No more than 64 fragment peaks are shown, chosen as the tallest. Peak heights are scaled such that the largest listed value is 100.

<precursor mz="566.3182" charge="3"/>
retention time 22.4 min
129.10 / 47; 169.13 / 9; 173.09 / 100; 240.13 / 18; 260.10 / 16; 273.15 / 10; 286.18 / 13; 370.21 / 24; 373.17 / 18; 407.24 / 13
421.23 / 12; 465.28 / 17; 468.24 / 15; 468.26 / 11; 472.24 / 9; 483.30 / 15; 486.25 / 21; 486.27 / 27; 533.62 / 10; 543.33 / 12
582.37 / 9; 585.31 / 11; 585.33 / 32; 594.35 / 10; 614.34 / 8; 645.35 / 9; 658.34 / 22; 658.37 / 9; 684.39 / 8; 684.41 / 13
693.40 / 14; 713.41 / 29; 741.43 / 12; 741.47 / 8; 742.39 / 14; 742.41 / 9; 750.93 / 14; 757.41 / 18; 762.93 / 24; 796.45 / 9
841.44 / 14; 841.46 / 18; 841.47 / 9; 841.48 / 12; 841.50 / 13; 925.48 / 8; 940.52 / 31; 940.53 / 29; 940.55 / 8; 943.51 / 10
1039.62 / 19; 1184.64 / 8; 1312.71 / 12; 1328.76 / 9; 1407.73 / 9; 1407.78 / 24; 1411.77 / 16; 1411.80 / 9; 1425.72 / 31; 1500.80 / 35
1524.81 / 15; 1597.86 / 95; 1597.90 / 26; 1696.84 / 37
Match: VPSGKIMQVVDEKLPG
Certainty: 0.99
Other contenders: n/a
Error: +5.8 ppm
Explained intensity: 52%
Bond coverage: 10 of 15
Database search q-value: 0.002
Taxon: Homo sapiens
Peaks accounted for: 173.09 y2, 286.18 y3, 543.33 y5, 658.34 y6, 757.41 y7, 1500.80 y14, 750.93 y14^2, 1597.86 y15, 582.37 b6, 713.41 b7, 841.46 b8, 421.23 b8^2, 940.53 b9, 1039.62 b10, 1411.77 b13, 1524.81 b14, 762.93 b14^2, 370.21 y7-H2O^2, 742.39 y14-NH3^2, 169.13 a2, 260.10 internal MQ, 273.15 internal SGK, 373.17 internal DEK, 472.24 internal VDEK, 483.30 internal PSGKI, 486.25 internal DEKL, 614.34 internal PSGKIM

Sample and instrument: Source organism: Homo sapiens. Recorded for this sample: run type: fraction series; strain: IHW09063; material: HLA-homozygous B lymphoblastoid cells; medium: RPMI with 15% fetal bovine serum and sodium pyruvate; extract: HLA-DQ-bound peptides (SPVL3 antibody affinity eluate); fraction: RP-HPLC fraction 22. Measurement was carried out with no protease digestion. Instrument used: TripleTOF 5600.